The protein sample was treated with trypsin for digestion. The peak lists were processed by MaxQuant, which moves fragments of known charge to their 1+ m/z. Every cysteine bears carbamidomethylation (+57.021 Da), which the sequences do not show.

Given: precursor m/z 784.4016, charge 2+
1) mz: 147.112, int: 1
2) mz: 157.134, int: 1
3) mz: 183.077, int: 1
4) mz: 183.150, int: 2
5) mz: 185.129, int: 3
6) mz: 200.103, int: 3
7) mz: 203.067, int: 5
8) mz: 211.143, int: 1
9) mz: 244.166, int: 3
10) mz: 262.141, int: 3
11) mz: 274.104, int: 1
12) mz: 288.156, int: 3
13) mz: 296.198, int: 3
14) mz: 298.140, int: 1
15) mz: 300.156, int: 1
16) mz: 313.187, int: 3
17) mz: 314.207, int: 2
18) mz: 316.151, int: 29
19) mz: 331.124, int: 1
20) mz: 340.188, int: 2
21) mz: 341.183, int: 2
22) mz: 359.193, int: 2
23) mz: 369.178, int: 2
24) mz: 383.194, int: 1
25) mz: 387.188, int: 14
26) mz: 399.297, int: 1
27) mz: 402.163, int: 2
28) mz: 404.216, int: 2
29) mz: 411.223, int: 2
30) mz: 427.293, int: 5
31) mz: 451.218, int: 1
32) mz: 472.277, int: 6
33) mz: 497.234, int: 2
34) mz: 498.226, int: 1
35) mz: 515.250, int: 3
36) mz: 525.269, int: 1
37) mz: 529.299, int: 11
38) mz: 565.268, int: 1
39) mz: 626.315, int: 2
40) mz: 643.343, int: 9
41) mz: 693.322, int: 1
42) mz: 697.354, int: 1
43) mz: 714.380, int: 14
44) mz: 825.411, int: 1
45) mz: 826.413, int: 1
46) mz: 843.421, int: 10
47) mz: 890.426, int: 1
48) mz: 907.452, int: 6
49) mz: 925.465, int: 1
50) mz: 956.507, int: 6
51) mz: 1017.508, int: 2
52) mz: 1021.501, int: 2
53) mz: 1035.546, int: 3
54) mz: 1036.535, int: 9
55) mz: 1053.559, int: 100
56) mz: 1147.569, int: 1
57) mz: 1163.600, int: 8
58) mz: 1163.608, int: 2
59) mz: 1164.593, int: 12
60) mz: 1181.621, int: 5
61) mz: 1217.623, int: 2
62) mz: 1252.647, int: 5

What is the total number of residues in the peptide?
Its length is 15 residues.

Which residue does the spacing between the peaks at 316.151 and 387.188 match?
The difference is 71.037, which corresponds to alanine (A), residue mass 71.037.

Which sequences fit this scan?
  SDLAQPLEANGPLDK: 0.99

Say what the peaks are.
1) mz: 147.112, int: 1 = y1
2) mz: 157.134, int: 1 = LA-CO internal
3) mz: 183.077, int: 1 = n/a
4) mz: 183.150, int: 2 = PL-CO internal
5) mz: 185.129, int: 3 = LA internal
6) mz: 200.103, int: 3 = AQ internal
7) mz: 203.067, int: 5 = b2
8) mz: 211.143, int: 1 = PL internal
9) mz: 244.166, int: 3 = n/a
10) mz: 262.141, int: 3 = y2
11) mz: 274.104, int: 1 = n/a
12) mz: 288.156, int: 3 = a3
13) mz: 296.198, int: 3 = n/a
14) mz: 298.140, int: 1 = b3-H2O
15) mz: 300.156, int: 1 = DLA internal
16) mz: 313.187, int: 3 = LAQ internal
17) mz: 314.207, int: 2 = n/a
18) mz: 316.151, int: 29 = b3
19) mz: 331.124, int: 1 = n/a
20) mz: 340.188, int: 2 = PLE internal
21) mz: 341.183, int: 2 = n/a
22) mz: 359.193, int: 2 = a4
23) mz: 369.178, int: 2 = b4-H2O
24) mz: 383.194, int: 1 = GPLD internal
25) mz: 387.188, int: 14 = b4
26) mz: 399.297, int: 1 = n/a
27) mz: 402.163, int: 2 = n/a
28) mz: 404.216, int: 2 = n/a
29) mz: 411.223, int: 2 = PLEA internal
30) mz: 427.293, int: 5 = n/a
31) mz: 451.218, int: 1 = n/a
32) mz: 472.277, int: 6 = y4
33) mz: 497.234, int: 2 = b5-H2O
34) mz: 498.226, int: 1 = b5-NH3
35) mz: 515.250, int: 3 = b5
36) mz: 525.269, int: 1 = PLEAN internal
37) mz: 529.299, int: 11 = y5
38) mz: 565.268, int: 1 = n/a
39) mz: 626.315, int: 2 = y6-NH3
40) mz: 643.343, int: 9 = y6
41) mz: 693.322, int: 1 = n/a
42) mz: 697.354, int: 1 = y7-NH3
43) mz: 714.380, int: 14 = y7
44) mz: 825.411, int: 1 = y8-H2O
45) mz: 826.413, int: 1 = y8-H2O M+1
46) mz: 843.421, int: 10 = y8
47) mz: 890.426, int: 1 = n/a
48) mz: 907.452, int: 6 = b9-H2O
49) mz: 925.465, int: 1 = b9
50) mz: 956.507, int: 6 = y9
51) mz: 1017.508, int: 2 = n/a
52) mz: 1021.501, int: 2 = b10-H2O
53) mz: 1035.546, int: 3 = y10-H2O
54) mz: 1036.535, int: 9 = y10-NH3
55) mz: 1053.559, int: 100 = y10
56) mz: 1147.569, int: 1 = n/a
57) mz: 1163.600, int: 8 = n/a
58) mz: 1163.608, int: 2 = y11-H2O
59) mz: 1164.593, int: 12 = y11-NH3
60) mz: 1181.621, int: 5 = y11
61) mz: 1217.623, int: 2 = n/a
62) mz: 1252.647, int: 5 = y12

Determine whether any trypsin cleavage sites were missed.
No.

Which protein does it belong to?
Constitutive coactivator of PPAR-gamma-like protein 1 isoform X1 (LOC113502610, A0A7E5WH63, Trichoplusia ni), residues 924 to 938.